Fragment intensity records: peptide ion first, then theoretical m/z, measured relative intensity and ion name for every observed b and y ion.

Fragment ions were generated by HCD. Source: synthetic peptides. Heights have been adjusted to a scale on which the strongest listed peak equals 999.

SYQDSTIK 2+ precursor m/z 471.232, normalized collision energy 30
147.113(252)(y1+)  251.103(337)(b2+)  260.197(203)(y2+)  346.185(53)(y6++)
361.245(98)(y3+)  379.161(10)(b3+)  427.716(92)(y7++)  448.277(288)(y4+)
494.188(13)(b4+)  563.304(679)(y5+)  691.362(999)(y6+)  854.425(58)(y7+)

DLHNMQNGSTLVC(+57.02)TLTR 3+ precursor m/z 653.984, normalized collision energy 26
175.119(68)(y1+)  229.118(22)(b2+)  276.167(109)(y2+)  325.668(93)(y5++)
366.177(27)(b3+)  375.202(100)(y6++)  389.251(67)(y3+)  427.185(48)(b7++)
431.744(61)(y7++)  455.695(194)(b8++)  480.220(47)(b4+)  482.268(27)(y8++)
490.298(200)(y4+)  499.211(20)(b9++)  549.735(24)(b10++)  606.277(45)(b11++)
611.261(51)(b5+)  650.329(999)(y5+)  739.319(118)(b6+)  749.397(833)(y6+)
853.362(57)(b7+)  862.482(255)(y7+)  910.384(129)(b8+)  963.529(204)(y8+)
997.416(52)(b9+)  1050.561(22)(y9+)  1098.463(98)(b10+)  1107.583(47)(y10+)
1211.547(62)(b11+)

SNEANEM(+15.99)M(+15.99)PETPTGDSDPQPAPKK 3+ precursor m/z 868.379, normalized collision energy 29
147.113(61)(y1+)  202.082(941)(b2+)  331.125(562)(b3+)  372.261(302)(y3+)
383.235(356)(y7++)  402.162(238)(b4+)  516.205(87)(b5+)  540.350(563)(y5+)
645.247(112)(b6+)  669.338(624)(y13++)  719.862(183)(y14++)  765.462(999)(y7+)
832.910(625)(y16++)  880.489(92)(y8+)  906.428(180)(y17++)  939.318(102)(b8+)
967.521(207)(y9+)  1044.467(196)(y19++)  1101.488(227)(y20++)  1137.007(164)(y21++)
1139.569(131)(y11+)  1337.670(439)(y13+)

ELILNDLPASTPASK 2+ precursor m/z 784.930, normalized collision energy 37
147.113(26)(y1+)  234.145(184)(y2+)  243.134(871)(b2+)  305.182(52)(y3+)
356.218(208)(b3+)  379.706(26)(y8++)  402.235(999)(y4+)  469.302(10)(b4+)
503.282(144)(y5+)  590.314(138)(y6+)  661.352(61)(y7+)  698.372(29)(b6+)
758.404(795)(y8+)  871.488(146)(y9+)  986.515(101)(y10+)  1100.558(131)(y11+)
1213.642(82)(y12+)

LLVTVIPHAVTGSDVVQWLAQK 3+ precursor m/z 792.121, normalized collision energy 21
147.113(58)(y1+)  227.175(449)(b2+)  275.171(25)(y2+)  326.244(142)(b3+)
346.208(137)(y3+)  427.292(33)(b4+)  436.753(20)(y7++)  459.293(31)(y4+)
522.334(23)(b10++)  526.360(26)(b5+)  639.444(17)(b6+)  645.372(95)(y5+)
702.398(85)(b14++)  751.932(124)(b15++)  773.430(156)(y6+)  801.467(56)(b16++)
865.496(80)(b17++)  868.460(216)(y16++)  872.499(118)(y7+)  925.002(250)(y17++)
958.536(64)(b18++)  971.567(21)(y8+)  974.536(213)(y18++)  1015.078(90)(b19++)
1025.060(657)(y19++)  1074.594(999)(y20++)  1086.594(193)(y9+)  1114.625(196)(b21++)

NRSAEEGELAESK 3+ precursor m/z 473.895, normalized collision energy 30
147.113(108)(y1+)  217.616(8)(y4++)  234.145(619)(y2+)  271.151(122)(b2+)
274.158(103)(y5++)  279.635(48)(b5++)  344.156(33)(b6++)  358.183(118)(b3+)
363.187(247)(y3+)  372.667(40)(b7++)  429.220(560)(b4+)  434.225(986)(y4+)
437.188(31)(b8++)  547.309(872)(y5+)  558.263(999)(b5+)  676.351(185)(y6+)
687.306(394)(b6+)  733.373(496)(y7+)  744.327(450)(b7+)  862.415(134)(y8+)
873.370(526)(b8+)  986.454(19)(b9+)

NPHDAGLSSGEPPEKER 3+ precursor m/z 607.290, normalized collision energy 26
175.119(22)(y1+)  212.103(46)(b2+)  329.680(20)(y5++)  349.162(35)(b3+)
378.206(999)(y6++)  396.685(12)(b8++)  432.257(9)(y3+)  440.201(9)(b9++)
442.727(22)(y7++)  464.189(6)(b4+)  468.712(8)(b10++)  471.238(40)(y8++)
514.754(46)(y9++)  533.233(50)(b11++)  535.226(6)(b5+)  558.270(64)(y10++)
581.760(6)(b12++)  592.247(8)(b6+)  643.323(52)(y12++)  658.352(130)(y5+)
678.841(116)(y13++)  705.331(62)(b7+)  736.355(247)(y14++)  755.405(427)(y6+)
792.363(28)(b8+)  804.884(239)(y15++)  823.376(9)(b16++)  879.396(9)(b9+)
884.447(10)(y7+)  936.417(42)(b10+)  941.469(43)(y8+)  1028.501(7)(y9+)
1065.460(143)(b11+)

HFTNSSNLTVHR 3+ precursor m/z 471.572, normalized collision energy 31
156.593(52)(y2++)  175.119(321)(y1+)  206.127(46)(y3++)  250.616(11)(b4++)
256.651(57)(y4++)  285.135(421)(b2+)  294.132(22)(b5++)  312.178(300)(y2+)
313.193(51)(y5++)  370.214(11)(y6++)  386.182(90)(b3+)  411.246(522)(y3+)
413.730(14)(y7++)  451.212(29)(b8++)  457.246(9)(y8++)  500.225(215)(b4+)
501.736(15)(b9++)  512.294(999)(y4+)  564.791(9)(y10++)  587.257(184)(b5+)
625.378(287)(y5+)  674.289(82)(b6+)  739.421(238)(y6+)  788.332(296)(b7+)
826.453(49)(y7+)  901.416(34)(b8+)  913.485(30)(y8+)  1002.464(8)(b9+)
1027.528(16)(y9+)  1101.532(6)(b10+)

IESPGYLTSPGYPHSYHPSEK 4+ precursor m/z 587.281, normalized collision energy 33
147.113(93)(y1+)  230.624(11)(y4++)  243.134(382)(b2+)  276.155(58)(y2+)
330.166(102)(b3+)  361.174(24)(y9+++)  363.187(65)(y3+)  424.201(14)(y7++)
427.219(9)(b4+)  460.240(519)(y4+)  466.886(419)(y12+++)  484.240(149)(b5+)
492.730(128)(y8++)  495.897(45)(y13+++)  541.257(391)(y9++)  597.299(92)(y5+)
622.788(62)(y10++)  647.304(445)(b6+)  651.299(193)(y11++)  672.987(27)(y18+++)
699.826(999)(y12++)  743.341(220)(y13++)  760.388(148)(b7+)  793.865(161)(y14++)
793.878(161)(b15++)  847.394(145)(y7+)  850.407(36)(y15++)  861.435(11)(b8+)
948.467(15)(b9+)  984.453(48)(y8+)  1081.506(350)(y9+)  1244.569(14)(y10+)
1301.591(29)(y11+)  1398.644(22)(y12+)

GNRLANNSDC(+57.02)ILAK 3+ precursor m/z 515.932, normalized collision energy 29
147.113(567)(y1+)  164.590(11)(b3++)  172.072(21)(b2+)  218.150(669)(y2+)
221.132(11)(b4++)  302.678(64)(y5++)  313.672(62)(b6++)  328.173(272)(b3+)
331.234(568)(y3+)  360.191(13)(y6++)  370.694(111)(b7++)  403.707(46)(y7++)
414.210(100)(b8++)  441.257(281)(b4+)  444.318(294)(y4+)  471.723(55)(b9++)
512.294(673)(b5+)  604.349(734)(y5+)  626.337(758)(b6+)  687.862(25)(y12++)
719.376(999)(y6+)  740.380(295)(b7+)  806.408(623)(y7+)  827.412(24)(b8+)
920.451(170)(y8+)  942.439(49)(b9+)  1034.494(43)(y9+)  1102.469(21)(b10+)

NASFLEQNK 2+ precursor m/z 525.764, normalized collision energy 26
147.113(32)(y1+)  186.087(453)(b2+)  261.156(74)(y2+)  273.119(71)(b3+)
316.174(7)(y5++)  389.214(72)(y3+)  389.708(40)(y6++)  433.224(27)(y7++)
468.743(20)(y8++)  518.257(220)(y4+)  533.272(16)(b5+)  631.341(323)(y5+)
662.314(8)(b6+)  778.409(427)(y6+)  865.441(999)(y7+)  936.479(58)(y8+)

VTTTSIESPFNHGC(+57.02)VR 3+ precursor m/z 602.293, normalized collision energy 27
175.119(21)(y1+)  201.123(421)(b2+)  274.187(14)(y2+)  302.171(17)(b3+)
314.653(25)(y5++)  371.674(23)(y6++)  403.219(20)(b4+)  434.218(15)(y3+)
491.239(114)(y4+)  493.735(246)(y8++)  537.251(375)(y9++)  601.772(390)(y10++)
628.298(84)(y5+)  658.314(331)(y11++)  701.830(759)(y12++)  742.341(64)(y6+)
752.354(535)(y13++)  802.878(999)(y14++)  853.402(314)(y15++)  889.410(21)(y7+)
986.463(198)(y8+)  1073.495(142)(y9+)  1202.537(90)(y10+)  1315.621(12)(y11+)
1402.653(12)(y12+)